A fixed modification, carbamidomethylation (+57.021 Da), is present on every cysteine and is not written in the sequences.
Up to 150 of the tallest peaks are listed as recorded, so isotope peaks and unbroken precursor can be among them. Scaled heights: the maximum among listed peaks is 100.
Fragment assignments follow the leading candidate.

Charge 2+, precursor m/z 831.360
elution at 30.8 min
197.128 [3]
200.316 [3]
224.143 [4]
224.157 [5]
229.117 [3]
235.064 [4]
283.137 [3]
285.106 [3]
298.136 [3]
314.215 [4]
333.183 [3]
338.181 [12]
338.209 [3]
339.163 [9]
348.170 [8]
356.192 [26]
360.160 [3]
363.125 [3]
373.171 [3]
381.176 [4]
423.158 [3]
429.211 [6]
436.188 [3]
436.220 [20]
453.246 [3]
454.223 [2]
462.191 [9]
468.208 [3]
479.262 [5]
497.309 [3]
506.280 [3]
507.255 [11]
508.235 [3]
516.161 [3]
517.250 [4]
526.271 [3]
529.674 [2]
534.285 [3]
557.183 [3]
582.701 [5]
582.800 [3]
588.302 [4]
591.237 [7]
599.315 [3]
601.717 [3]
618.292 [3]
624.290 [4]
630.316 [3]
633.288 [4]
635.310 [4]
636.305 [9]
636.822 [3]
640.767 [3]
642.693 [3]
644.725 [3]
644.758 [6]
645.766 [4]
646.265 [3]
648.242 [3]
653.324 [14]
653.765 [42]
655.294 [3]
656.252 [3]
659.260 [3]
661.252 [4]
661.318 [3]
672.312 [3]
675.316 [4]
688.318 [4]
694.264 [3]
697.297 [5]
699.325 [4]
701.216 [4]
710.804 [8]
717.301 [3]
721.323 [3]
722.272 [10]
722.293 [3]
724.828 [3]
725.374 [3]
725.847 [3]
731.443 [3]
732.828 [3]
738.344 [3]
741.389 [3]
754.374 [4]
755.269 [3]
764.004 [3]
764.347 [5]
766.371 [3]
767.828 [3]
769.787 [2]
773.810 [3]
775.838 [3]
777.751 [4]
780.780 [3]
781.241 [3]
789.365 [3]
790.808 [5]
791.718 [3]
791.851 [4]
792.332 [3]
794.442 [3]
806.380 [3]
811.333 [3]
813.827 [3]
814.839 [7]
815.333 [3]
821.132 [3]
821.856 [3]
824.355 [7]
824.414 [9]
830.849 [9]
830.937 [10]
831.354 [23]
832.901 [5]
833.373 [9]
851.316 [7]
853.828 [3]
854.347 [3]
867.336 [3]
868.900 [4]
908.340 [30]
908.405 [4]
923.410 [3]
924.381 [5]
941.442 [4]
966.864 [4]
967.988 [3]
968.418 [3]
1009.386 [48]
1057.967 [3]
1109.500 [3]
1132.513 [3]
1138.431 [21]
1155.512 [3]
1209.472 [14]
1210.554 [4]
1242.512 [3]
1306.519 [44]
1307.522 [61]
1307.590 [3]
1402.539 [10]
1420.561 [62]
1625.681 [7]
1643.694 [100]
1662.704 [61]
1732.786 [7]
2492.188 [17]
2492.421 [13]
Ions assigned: 462.191 = y4; 591.237 = y5 +E; 722.272 = y6 +M; 851.316 = y7 +E; 908.340 = y8 +G; 1009.386 = y9 +T; 1138.431 = y10 +E; 1209.472 = y11 +A; 1306.519 = y12 +P; 653.765 = y12 2+; 1420.561 = y13 +N; 356.192 = b3 +QLN; 453.246 = b4 +P; 653.324 = b6 +AE; 754.374 = b7 +T; 644.758 = y12-H2O 2+; 1402.539 = y13-H2O; 224.143 = b2-H2O; 338.181 = b3-H2O; 339.163 = b3-NH3; 436.220 = b4-NH3; 507.255 = b5-NH3; 635.310 = b6-H2O; 636.305 = b6-NH3; 923.410 = b9-NH3; 831.354 = p 2+; 1307.522 = y12 isotope
Likeliest peptide: QLNPAETGEMEDGDR
Conf.: 0.99
Molecular formula: C65H104N20O29S | Bond coverage: 10 of 14 | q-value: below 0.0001 | Source protein: Serpin peptidase inhibitor, clade G (C1 inhibitor), member 1 (LOC100135924, A0A8K9XK11) | Measured neutral mass: 1660.705 Da | Residues the ladder does not order: Q1-L2, D12-R15

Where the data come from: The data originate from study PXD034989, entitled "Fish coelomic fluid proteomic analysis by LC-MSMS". Enzyme: trypsin. Measured on timsTOF Pro.